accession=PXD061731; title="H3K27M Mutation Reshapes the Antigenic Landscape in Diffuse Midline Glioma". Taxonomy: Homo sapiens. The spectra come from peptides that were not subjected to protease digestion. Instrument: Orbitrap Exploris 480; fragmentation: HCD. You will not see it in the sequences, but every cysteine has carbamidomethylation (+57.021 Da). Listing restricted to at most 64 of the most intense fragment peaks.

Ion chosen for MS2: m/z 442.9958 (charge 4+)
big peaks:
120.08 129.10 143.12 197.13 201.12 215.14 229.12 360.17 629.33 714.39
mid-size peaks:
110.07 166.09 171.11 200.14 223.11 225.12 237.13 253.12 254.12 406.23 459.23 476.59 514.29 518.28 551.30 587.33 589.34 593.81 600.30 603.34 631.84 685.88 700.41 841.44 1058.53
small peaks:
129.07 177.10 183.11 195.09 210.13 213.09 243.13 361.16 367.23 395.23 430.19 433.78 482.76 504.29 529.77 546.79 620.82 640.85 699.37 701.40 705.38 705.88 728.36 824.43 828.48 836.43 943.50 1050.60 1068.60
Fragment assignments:
166.09 y1 +F
223.11 y2 +G
360.17 y3 +H
459.23 y4 +V
587.33 y5 +K
700.41 y6 +L
828.48 y7 +Q
943.50 y8 +D
1058.53 y9 +D
529.77 y9(2+)
593.81 y10(2+) +K
629.33 y11(2+) +A
685.88 y12(2+) +L
714.39 y13(2+) +G
476.59 y13(3+)
514.29 y14(3+) +I
229.12 b2 +VE
406.23 y7-17(2+)
620.82 y11-17(2+)
705.38 y13-18(2+)
705.88 y13-17(2+)
201.12 a2
143.12 int IG-28
171.11 int IG
195.09 int HG
200.14 int AK
215.14 int EI-28
225.12 int EI-18
237.13 int VH
243.13 int EI
430.19 int AKDD
110.07 imm H
120.08 imm F
Suggested sequence: VEIGLAKDDQLKVHGF - near certain, 99%
Modified residues: none; Elemental formula: C80H129N21O24; Error: +1.2 ppm; Intensity explained: 66%; Bond coverage: 14 of 15; From protein: Eukaryotic translation initiation factor 1 (EIF1, P41567); Position in protein: 98-113; Organism: Homo sapiens; Observed mass: 1767.954 Da; Order not shown by the fragments: V1-E2